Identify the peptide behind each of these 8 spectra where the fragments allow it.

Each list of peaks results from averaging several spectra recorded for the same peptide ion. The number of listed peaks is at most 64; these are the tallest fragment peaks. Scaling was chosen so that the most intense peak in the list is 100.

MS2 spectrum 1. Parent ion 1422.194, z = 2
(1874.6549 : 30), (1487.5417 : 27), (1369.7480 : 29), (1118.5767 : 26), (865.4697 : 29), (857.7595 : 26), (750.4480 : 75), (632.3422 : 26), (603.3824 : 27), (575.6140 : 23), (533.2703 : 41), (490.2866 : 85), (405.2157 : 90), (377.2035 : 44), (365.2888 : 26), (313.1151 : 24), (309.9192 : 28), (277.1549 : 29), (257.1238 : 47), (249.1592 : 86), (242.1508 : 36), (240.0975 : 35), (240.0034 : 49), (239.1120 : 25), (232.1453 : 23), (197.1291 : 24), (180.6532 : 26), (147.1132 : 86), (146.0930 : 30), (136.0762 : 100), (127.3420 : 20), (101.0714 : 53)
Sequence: YLQQVNESFGFELEFFDFLLTEK, strong, 90%
Ion assignments: 136.0762 = imm. Y; 405.2157 = b(3); 147.1132 = y(1); 249.1592 = a(2); 490.2866 = y(4); 750.4480 = y(6); 101.0714 = imm. Q; 257.1238 = int QQ; 377.2035 = y(3); 533.2703 = b(4); 242.1508 = int LQ; 277.1549 = b(2); 865.4697 = y(7); 603.3824 = y(5); 632.3422 = b(5)

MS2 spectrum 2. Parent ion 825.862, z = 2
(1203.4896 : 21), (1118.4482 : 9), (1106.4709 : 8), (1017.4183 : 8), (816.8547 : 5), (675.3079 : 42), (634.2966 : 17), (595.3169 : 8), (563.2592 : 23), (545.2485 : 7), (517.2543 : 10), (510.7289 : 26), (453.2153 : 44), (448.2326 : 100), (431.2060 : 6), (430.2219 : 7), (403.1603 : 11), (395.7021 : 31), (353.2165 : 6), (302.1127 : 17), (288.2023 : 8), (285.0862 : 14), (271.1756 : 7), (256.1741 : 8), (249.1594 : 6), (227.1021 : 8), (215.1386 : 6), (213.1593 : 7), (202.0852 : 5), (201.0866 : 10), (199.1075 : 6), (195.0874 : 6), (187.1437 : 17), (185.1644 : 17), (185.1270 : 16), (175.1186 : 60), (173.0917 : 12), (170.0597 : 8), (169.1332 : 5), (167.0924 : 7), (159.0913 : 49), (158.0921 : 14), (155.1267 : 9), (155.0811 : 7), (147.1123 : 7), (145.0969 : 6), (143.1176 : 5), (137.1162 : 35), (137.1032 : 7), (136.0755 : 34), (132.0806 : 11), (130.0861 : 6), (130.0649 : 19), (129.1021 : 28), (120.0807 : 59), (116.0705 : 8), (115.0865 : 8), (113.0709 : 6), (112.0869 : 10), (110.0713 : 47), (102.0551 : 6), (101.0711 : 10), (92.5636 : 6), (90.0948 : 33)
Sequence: WDTLDDDRAN[Deamidated]GCIR, very strong, 99%
Ion assignments: 448.2326 = y(4); 175.1186 = y(1); 159.0913 = imm. W; 453.2153 = y(8)^2; 675.3079 = y(12)^2; 395.7021 = y(7)^2; 510.7289 = y(9)^2; 563.2592 = y(5); 1203.4896 = b(10); 634.2966 = y(6); 302.1127 = b(2); 187.1437 = int TL-CO; 158.0921 = y(1)-NH3; 403.1603 = b(3); 112.0869 = imm. R-NH3; 1118.4482 = y(10)-NH3; 288.2023 = y(2); 1017.4183 = b(8); 271.1756 = y(2)-NH3; 430.2219 = y(4)-H2O; 215.1386 = int TL; 431.2060 = y(4)-NH3; 816.8547 = parent-H2O^2

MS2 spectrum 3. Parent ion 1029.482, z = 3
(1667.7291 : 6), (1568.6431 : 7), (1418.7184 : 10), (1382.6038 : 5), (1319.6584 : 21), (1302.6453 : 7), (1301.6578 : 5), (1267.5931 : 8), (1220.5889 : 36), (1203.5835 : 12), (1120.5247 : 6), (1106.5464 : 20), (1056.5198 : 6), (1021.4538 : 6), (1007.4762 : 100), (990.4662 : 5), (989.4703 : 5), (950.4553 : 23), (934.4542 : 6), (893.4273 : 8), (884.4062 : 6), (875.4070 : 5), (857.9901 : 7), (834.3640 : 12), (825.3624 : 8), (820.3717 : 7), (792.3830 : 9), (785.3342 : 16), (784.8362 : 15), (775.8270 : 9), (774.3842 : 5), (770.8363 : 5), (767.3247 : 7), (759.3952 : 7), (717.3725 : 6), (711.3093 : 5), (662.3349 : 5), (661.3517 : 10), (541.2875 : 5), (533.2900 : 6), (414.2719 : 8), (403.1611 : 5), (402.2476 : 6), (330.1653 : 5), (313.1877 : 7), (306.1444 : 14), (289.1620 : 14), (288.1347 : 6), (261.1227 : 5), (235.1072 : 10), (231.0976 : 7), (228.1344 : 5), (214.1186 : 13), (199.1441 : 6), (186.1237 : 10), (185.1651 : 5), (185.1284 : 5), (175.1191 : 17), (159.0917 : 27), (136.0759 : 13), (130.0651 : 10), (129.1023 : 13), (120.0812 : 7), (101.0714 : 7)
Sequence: WTDQSGQ[Deamidated]DRYTTEVVVNVGGTMQMLGGR, very weak, 35%; alternatively WTDQ[Deamidated]SGQDRYTTEVVVNVGGTMQMLGGR, very weak, 35%; alternatively WTDQSGQDR[Deamidated]YTTEVVVNVGGTMQMLGGR, very weak, 20%; alternatively WTDQSGQDRYTTEVVVN[Deamidated]VGGTMQMLGGR, very weak, 5%
Ion assignments for the first candidate: 1007.4762 = y(10); 1220.5889 = y(12); 159.0917 = imm. W; 950.4553 = y(9); 1319.6584 = y(13); 1106.5464 = y(11); 175.1191 = y(1); 785.3342 = b(13)^2; 289.1620 = y(3); 136.0759 = imm. Y; 214.1186 = int VN; 661.3517 = y(6); 1418.7184 = y(14); 186.1237 = int VN-CO; 792.3830 = y(7); 893.4273 = y(8); 759.3952 = y(15)^2; 1302.6453 = y(13)-NH3; 231.0976 = int TE; 101.0714 = imm. Q; 313.1877 = int VVN; 288.1347 = b(2); 533.2900 = y(5); 199.1441 = int VV; 884.4062 = b(15)^2; 402.2476 = y(4); 990.4662 = y(10)-H2O+i; 1301.6578 = y(13)-H2O; 330.1653 = int TEV; 989.4703 = y(10)-H2O; 228.1344 = int LGG; 403.1611 = b(3)

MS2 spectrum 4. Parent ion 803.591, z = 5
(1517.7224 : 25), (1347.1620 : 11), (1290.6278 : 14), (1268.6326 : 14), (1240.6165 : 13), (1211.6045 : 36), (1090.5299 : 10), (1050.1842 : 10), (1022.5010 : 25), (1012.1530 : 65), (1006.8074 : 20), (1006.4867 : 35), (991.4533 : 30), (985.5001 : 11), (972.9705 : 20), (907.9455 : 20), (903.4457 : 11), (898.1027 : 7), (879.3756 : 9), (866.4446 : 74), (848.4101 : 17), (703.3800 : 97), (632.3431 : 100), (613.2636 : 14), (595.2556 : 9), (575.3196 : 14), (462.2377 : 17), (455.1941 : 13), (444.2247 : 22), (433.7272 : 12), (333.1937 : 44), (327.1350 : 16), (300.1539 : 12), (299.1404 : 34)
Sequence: YYQGTPSPVKHPELTDMVIFREN[Deamidated]SEDIYAGIEWK, strong, 90%
Ion assignments: 632.3431 = y(5); 703.3800 = y(6); 866.4446 = y(7); 333.1937 = y(2); 299.1404 = a(2); 1022.5010 = b(18)^2; 444.2247 = y(3)-H2O; 972.9705 = b(17)^2; 462.2377 = y(3); 327.1350 = b(2); 575.3196 = y(4); 613.2636 = b(5); 455.1941 = b(3); 1240.6165 = b(11)-H2O; 300.1539 = int GIE; 433.7272 = y(7)^2; 595.2556 = b(5)-H2O

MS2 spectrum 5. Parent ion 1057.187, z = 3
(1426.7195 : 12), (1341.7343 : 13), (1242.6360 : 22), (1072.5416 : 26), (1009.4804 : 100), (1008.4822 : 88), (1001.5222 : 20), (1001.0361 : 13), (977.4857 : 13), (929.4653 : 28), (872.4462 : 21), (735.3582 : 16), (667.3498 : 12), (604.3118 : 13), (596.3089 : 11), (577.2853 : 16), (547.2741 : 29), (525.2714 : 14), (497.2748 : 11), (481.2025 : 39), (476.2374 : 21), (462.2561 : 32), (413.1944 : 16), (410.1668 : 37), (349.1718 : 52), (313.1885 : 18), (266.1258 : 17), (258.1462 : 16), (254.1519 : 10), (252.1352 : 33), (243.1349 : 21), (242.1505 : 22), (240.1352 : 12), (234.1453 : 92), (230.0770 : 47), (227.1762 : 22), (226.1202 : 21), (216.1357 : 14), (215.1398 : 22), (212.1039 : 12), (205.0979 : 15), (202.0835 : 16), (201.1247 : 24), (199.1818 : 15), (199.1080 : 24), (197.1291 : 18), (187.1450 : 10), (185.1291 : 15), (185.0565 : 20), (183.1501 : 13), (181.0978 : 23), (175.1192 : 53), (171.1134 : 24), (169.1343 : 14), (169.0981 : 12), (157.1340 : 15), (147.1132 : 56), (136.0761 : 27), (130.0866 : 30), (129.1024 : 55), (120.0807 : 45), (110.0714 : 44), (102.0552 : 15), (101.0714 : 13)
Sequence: DNPTALFHQLC[Carbamidomethyl]EDRPATLLLESADIDSK, strong, 90%
Ion assignments: 234.1453 = y(2); 1008.4822 = y(18)-NH3^2; 147.1132 = y(1); 129.1024 = y(1)-H2O; 349.1718 = y(3); 230.0770 = b(2); 120.0807 = imm. F; 110.0714 = imm. H; 481.2025 = b(5)-H2O; 410.1668 = b(4)-H2O; 462.2561 = y(4); 130.0866 = y(1)-NH3; 1072.5416 = y(10)-H2O; 171.1134 = int PT-CO; 199.1080 = int PT; 181.0978 = int PT-H2O; 242.1505 = int QL; 227.1762 = int LL; 215.1398 = int TL; 243.1349 = int LE; 197.1291 = int TL-H2O; 266.1258 = int HQ; 413.1944 = int FHQ; 735.3582 = y(7); 202.0835 = a(2); 577.2853 = y(5); 157.1340 = int AL-CO; 185.1291 = int AL; 199.1818 = int LL-CO; 102.0552 = imm. E; 216.1357 = y(2)-H2O; 977.4857 = y(9); 101.0714 = imm. Q; 169.0981 = int PA; 667.3498 = int PTALFH; 212.1039 = int NP; 187.1450 = int TL-CO

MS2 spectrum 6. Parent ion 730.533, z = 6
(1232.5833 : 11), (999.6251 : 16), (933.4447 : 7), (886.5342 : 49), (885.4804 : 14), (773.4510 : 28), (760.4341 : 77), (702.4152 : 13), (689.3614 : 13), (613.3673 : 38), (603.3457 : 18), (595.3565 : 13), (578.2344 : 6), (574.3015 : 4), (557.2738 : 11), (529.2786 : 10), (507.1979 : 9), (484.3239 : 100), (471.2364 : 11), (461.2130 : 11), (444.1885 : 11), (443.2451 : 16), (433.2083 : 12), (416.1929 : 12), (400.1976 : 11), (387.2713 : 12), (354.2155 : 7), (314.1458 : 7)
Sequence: WVNALVSELNDKEQHGSQWKFDVHTNAEQNLFEPIVR, weak, 60%
Ion assignments: 484.3239 = y(4); 760.4341 = y(6); 613.3673 = y(5); 443.2451 = a(4); 595.3565 = y(5)-H2O; 387.2713 = y(3); 471.2364 = b(4); 400.1976 = b(3)

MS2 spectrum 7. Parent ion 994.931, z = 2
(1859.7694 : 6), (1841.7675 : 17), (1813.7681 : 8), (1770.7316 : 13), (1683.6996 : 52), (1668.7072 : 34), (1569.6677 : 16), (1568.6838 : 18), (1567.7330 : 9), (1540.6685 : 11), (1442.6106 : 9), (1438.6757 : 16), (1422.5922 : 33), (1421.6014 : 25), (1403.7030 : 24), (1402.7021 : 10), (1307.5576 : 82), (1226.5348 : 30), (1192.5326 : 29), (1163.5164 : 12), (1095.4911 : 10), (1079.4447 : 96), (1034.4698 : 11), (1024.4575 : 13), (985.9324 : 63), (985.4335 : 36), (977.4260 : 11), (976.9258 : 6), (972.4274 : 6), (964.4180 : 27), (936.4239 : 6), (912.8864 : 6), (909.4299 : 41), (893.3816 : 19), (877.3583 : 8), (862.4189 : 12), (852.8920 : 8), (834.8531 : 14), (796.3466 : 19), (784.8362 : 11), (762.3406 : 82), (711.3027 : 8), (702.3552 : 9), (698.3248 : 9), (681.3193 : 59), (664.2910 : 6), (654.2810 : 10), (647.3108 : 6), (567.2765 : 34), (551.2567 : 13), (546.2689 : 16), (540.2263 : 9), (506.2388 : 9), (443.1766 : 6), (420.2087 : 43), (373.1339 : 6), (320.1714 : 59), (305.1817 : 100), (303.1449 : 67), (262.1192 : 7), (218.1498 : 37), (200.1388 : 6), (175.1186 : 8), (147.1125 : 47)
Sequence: YRPETDMADLDN[Deamidated]FDSAK, very strong, 99%
Ion assignments: 305.1817 = y(3); 1079.4447 = b(9); 1307.5576 = b(11); 762.3406 = b(6); 303.1449 = b(2)-NH3; 985.9324 = parent-H2O^2; 320.1714 = b(2); 147.1125 = y(1); 420.2087 = y(4); 218.1498 = y(2); 567.2765 = y(5); 1422.5922 = b(12); 1192.5326 = b(10); 964.4180 = b(8); 893.3816 = b(7); 546.2689 = b(4); 654.2810 = b(11)^2; 540.2263 = b(9)^2; 877.3583 = b(15)-H2O^2; 200.1388 = y(2)-H2O; 936.4239 = a(8); 647.3108 = b(5); 443.1766 = int PETD; 664.2910 = y(6)-H2O

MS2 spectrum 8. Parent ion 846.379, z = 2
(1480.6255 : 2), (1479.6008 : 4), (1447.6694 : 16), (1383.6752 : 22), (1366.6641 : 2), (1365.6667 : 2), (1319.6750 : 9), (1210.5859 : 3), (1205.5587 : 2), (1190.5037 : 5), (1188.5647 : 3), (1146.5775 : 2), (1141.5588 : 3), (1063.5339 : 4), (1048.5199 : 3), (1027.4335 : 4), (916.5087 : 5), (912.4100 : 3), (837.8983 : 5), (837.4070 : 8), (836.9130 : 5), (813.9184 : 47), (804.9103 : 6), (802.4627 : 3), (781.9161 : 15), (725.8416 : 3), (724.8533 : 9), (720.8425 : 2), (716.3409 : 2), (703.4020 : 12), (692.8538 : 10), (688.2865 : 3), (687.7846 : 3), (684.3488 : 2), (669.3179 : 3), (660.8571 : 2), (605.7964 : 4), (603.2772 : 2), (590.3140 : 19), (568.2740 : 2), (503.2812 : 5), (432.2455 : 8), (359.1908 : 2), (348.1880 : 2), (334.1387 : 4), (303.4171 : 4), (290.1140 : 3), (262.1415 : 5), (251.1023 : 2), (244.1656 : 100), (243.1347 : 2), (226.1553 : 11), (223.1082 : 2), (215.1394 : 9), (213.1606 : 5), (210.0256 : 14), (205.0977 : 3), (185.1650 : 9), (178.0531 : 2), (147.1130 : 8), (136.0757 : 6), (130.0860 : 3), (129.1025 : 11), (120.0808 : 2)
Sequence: YSTEM[Oxidation]M[Oxidation]N[Deamidated]VISAGLDK, very strong, 99%
Ion assignments: 590.3140 = y(6); 703.4020 = y(7); 129.1025 = y(1)-H2O; 147.1130 = y(1); 432.2455 = y(4); 136.0757 = imm. Y; 503.2812 = y(5); 262.1415 = y(2); 334.1387 = b(3)-H2O; 802.4627 = y(8); 130.0860 = y(1)-NH3; 223.1082 = a(2); 251.1023 = b(2)

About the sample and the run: The sample was sourced from Escherichia coli. Fragmentation: HCD.